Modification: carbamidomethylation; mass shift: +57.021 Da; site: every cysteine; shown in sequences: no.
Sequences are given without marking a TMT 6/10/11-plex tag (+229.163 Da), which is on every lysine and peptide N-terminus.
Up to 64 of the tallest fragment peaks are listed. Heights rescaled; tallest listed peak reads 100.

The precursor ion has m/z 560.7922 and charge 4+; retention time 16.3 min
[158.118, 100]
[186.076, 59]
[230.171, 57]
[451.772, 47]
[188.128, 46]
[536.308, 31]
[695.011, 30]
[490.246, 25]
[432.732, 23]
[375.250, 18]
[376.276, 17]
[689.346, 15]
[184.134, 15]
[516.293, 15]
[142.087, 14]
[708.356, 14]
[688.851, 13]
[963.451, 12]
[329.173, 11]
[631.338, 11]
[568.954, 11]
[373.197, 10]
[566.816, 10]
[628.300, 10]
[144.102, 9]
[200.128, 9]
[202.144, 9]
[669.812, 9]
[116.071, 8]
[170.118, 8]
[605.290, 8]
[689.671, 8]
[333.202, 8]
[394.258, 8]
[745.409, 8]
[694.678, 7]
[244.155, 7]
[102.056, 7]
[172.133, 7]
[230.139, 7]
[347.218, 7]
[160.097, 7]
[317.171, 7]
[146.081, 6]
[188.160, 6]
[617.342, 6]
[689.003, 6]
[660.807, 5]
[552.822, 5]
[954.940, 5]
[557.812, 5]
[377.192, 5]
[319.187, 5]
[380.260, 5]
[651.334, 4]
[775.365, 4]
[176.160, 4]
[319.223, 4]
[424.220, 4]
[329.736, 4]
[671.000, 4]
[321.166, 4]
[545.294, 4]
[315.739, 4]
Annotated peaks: {"y1 +K": 376.28, "y2 +C": 536.31, "y3 +D": 651.33, "y4 +G": 708.36, "y5²⁺ +R": 432.73, "y6²⁺ +D": 490.25, "y8²⁺ +TE": 605.29, "y9²⁺ +E": 669.81, "b2²⁺ +AK": 329.74, "b3²⁺ +E": 394.26, "b4²⁺ +D": 451.77, "b5²⁺ +E": 516.29, "b6²⁺ +T": 566.82, "b7²⁺ +E": 631.34, "b8²⁺ +D": 688.85, "b11³⁺ +RGD": 568.95, "y5-NH3²⁺": 424.22, "y9-H2O²⁺": 660.81, "b6-H2O²⁺": 557.81, "Imm-E": 102.06, "cleaved tag": 230.17}
Leading candidate: AKEDETEDRGDCK (prob. 0.99)
Mods: only the fixed ones; Elemental formula: C83[13C]12H157N22[15N]3O34S; Calculated mass: 2239.1359 Da; Precursor error: +1.7 ppm; Intensity explained: 38%; Precursor neutral mass: 2239.140 Da; Residues whose order the peaks leave open: A1-K2

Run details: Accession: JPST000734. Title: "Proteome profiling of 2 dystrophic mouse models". Taxon: Mus musculus. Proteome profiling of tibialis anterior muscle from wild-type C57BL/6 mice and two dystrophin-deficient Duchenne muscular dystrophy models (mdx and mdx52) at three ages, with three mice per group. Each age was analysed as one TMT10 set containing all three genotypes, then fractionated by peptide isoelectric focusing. Sample conditions: strain: C57BL/6 background; material: tibialis anterior muscle; health: mixed: healthy and Duchenne muscular dystrophy models; multiplexed genotypes: wild type, mdx, mdx52 (3 mice each); fraction: IEF fraction 36. Proteolysis: trypsin. Fragmentation was carried out by HCD, with Q Exactive as the instrument.